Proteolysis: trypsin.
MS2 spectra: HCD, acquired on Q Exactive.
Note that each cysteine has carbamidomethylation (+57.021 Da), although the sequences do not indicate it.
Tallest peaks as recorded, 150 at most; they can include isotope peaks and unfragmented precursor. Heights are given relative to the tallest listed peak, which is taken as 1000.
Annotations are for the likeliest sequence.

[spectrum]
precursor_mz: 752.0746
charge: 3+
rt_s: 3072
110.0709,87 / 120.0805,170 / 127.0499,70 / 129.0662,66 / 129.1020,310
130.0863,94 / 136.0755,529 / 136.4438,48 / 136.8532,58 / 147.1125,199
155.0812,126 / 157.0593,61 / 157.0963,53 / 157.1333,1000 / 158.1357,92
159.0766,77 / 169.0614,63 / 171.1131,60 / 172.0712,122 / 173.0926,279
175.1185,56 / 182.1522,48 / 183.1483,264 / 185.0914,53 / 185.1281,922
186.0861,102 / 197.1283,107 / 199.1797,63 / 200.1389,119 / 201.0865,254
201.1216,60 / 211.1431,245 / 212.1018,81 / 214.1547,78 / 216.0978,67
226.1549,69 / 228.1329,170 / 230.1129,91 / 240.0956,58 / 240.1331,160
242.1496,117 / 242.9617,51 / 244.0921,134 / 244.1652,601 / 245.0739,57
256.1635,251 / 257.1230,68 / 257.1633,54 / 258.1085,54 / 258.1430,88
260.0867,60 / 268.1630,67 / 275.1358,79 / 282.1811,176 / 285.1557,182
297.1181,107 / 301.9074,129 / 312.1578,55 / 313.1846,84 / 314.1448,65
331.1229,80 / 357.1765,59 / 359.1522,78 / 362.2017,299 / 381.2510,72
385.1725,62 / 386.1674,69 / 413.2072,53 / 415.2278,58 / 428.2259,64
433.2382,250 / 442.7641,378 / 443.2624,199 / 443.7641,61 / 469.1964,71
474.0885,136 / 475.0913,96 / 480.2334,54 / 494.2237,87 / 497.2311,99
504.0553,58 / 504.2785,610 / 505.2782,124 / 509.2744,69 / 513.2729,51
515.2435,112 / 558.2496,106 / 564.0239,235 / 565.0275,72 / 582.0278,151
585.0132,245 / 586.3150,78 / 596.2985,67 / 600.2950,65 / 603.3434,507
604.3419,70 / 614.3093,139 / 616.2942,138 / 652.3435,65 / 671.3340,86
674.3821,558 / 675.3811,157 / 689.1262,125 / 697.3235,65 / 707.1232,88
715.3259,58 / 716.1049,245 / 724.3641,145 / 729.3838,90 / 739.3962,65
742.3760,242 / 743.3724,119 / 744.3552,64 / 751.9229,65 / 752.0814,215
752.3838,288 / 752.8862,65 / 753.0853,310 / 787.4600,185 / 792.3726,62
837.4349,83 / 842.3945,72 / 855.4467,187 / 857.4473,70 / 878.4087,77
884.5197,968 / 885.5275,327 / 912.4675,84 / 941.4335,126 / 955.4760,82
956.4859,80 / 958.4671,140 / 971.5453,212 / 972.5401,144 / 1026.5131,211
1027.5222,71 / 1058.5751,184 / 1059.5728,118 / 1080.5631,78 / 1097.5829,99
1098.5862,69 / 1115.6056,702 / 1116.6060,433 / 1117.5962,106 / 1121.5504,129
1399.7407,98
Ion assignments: 129.1020 [y1-H2O]; 130.0863 [y1-NH3]; 147.1125 [y1]; 157.0963 [internal-SP-CO]; 157.1333 [a2]; 158.1357 [a2 iso1]; 159.0766 [internal-AS]; 171.1131 [internal-IG]; 172.0712 [internal-GN]; 173.0926 [y3-NH3^2]; 183.1483 [internal-PL-CO]; 185.0914 [internal-SP]; 185.1281 [b2]; 200.1389 [internal-VQ-CO]; 211.1431 [internal-PL]; 212.1018 [internal-AAS-H2O]; 214.1547 [internal-QI-CO]; 216.0978 [internal-SQ]; 228.1329 [internal-VQ]; 230.1129 [internal-AAS]; 242.1496 [internal-QI]; 256.1635 [b3]; 258.1430 [y2-NH3]; 260.0867 [internal-SGD]; 282.1811 [internal-PLA]; 285.1557 [internal-IGN]; 313.1846 [internal-AVAA]; 331.1229 [internal-ASGD]; 359.1522 [internal-SGDV]; 362.2017 [y3]; 381.2510 [internal-PLAV]; 415.2278 [y4-H2O]; 433.2382 [y4]; 442.7641 [y9^2]; 443.2624 [y9^2 iso1]; 443.7641 [y9^2 iso2]; 497.2311 [b6-H2O]; 504.2785 [y5]; 505.2782 [y5 iso1]; 515.2435 [b6]; 586.3150 [y6-NH3]; 596.2985 [b7-H2O]; 603.3434 [y6]; 604.3419 [y6 iso1]; 614.3093 [b7]; 674.3821 [y7]; 675.3811 [y7 iso1]; 724.3641 [b8-H2O]; 742.3760 [b8]; 787.4600 [y8]; 837.4349 [b9-H2O]; 855.4467 [b9]; 884.5197 [y9]; 885.5275 [y9 iso1]; 912.4675 [b10]; 971.5453 [y10]; 972.5401 [y10 iso1]; 1026.5131 [b11]; 1027.5222 [b11 iso1]; 1058.5751 [y11]; 1059.5728 [y11 iso1]; 1097.5829 [y12-H2O]; 1098.5862 [y12-H2O iso1]; 1115.6056 [y12]; 1116.6060 [y12 iso1]; 1399.7407 [y15]
Rank 1: ALASGDVQIGNIGSSPLAVAASQK
ID confidence: 0.99
PTMs: none
Formula: C96H164N28O34
Bonds covered: 19 of 23
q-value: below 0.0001
Precursor neutral mass: 2253.202 Da